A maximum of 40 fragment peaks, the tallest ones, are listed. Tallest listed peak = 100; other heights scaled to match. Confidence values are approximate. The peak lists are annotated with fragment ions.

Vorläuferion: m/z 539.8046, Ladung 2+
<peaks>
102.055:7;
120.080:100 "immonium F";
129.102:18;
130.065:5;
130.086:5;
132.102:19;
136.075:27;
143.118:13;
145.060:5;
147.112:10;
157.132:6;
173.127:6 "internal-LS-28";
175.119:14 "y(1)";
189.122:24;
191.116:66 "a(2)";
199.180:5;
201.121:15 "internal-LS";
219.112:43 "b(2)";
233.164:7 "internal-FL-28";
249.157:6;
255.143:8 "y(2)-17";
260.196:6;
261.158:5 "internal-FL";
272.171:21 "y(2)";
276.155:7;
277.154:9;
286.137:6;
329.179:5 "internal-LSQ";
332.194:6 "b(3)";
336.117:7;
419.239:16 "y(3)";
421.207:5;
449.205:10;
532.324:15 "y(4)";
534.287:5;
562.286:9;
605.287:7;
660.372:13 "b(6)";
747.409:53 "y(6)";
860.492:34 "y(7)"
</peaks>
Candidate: AFLSQLFPR (near certain)
Modifications: none
Elemental formula: C52H79N13O12
Calculated monoisotopic mass: 1077.5971 Da
Bond coverage: 6 of 8
Order not fixed by the main ion series: A1-F2, S4-Q5
Apparently also in the isolation window: LGDYLIESGL (2+, m/z 540.28): 132.102 = y(1) | 189.122 = y(2) | 276.155 = y(3) | 286.137 = b(3) | 449.205 = b(4) | 562.286 = b(5)

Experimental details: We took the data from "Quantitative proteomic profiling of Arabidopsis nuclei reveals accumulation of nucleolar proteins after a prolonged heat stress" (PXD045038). The sample was prepared from Arabidopsis thaliana. Conditions of this sample: strain: Col-0; material: seedling nuclei; time: 15-day-old seedlings; medium: MS medium with 1% sucrose; extract: nuclear protein extract. Peptides were produced with trypsin as the protease. Instrument for these spectra: Q Exactive Plus.